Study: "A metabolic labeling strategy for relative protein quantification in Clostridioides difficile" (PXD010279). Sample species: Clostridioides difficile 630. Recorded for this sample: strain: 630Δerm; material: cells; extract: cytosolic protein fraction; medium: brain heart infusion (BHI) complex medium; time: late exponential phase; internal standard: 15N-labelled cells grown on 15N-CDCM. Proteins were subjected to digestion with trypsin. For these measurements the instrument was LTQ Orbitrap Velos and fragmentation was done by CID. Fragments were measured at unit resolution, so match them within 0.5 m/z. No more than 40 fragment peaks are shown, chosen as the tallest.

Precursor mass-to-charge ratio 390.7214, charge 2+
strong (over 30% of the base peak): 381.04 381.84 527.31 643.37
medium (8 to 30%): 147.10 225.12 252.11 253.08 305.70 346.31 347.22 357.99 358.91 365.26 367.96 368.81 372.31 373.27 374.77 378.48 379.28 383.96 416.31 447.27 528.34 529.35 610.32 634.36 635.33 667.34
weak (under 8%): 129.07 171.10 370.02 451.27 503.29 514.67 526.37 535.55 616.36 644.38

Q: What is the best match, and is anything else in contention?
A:
* HNIPTAK (confidence 98%)

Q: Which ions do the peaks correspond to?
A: y1-18 at 129.07 | y1 at 147.10 | b2 at 252.11 | b3-18 at 347.22 | b3 at 365.26 | prec-18^2 at 381.84 | y4 at 416.31 | y5 at 529.35 | b6-18 at 616.36 | b6 at 634.36 | y6 at 643.37 | y6+i at 644.38

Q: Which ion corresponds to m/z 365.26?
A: m/z 365.26 = b3; the first 3 residues (HNI), charge 1+.

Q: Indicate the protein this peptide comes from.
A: Phosphoribosylamine--glycine ligase (purD, Q18CW4), residues 113 to 119.